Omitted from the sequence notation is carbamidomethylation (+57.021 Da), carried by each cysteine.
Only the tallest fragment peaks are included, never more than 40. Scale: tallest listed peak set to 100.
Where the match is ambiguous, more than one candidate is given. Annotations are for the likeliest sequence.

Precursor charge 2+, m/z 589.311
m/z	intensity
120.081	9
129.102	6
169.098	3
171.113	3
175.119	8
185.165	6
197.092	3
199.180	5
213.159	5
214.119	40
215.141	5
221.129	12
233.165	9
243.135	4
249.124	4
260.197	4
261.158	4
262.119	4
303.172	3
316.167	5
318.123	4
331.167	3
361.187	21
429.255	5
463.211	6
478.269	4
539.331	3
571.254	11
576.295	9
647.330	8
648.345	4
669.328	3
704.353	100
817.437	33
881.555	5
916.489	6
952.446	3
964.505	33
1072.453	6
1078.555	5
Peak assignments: y1 +R = 175.119 | y3 +QC = 463.211 | y4 +I = 576.295 | y5 +A = 647.330 | y6 +G = 704.353 | y7 +I = 817.437 | y8 +F = 964.505 | y9 +N = 1078.555 | b2 +VN = 214.119 | b3 +F = 361.187 | y2-17 = 318.123 | b2-17 = 197.092 | internal IG = 171.113 | internal FI-28 = 233.165 | internal FI = 261.158 | internal NF = 262.119 | imm(F) = 120.081
Candidate peptides:
* VNFIGAIQCR (confidence 99%)
Elemental formula: C51H84N16O14S
Calculated monoisotopic mass: 1176.6074 Da
Intensity explained: 72%
Backbone bonds with an ion: 8 of 9
Measured neutral mass: 1176.607 Da
Residues whose order the peaks leave open: Q8-C9

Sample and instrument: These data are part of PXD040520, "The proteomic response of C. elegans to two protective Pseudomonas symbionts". Sampled organism(s): Caenorhabditis elegans. Experimental condition: material: whole body; genotype: wild type; treatment: Escherichia coli OP50 (control); time: 12 h post L4 (young adult); medium: peptone-free medium plates. For digestion, trypsin was used. Fragmentation by HCD; spectra measured on Orbitrap Fusion Lumos.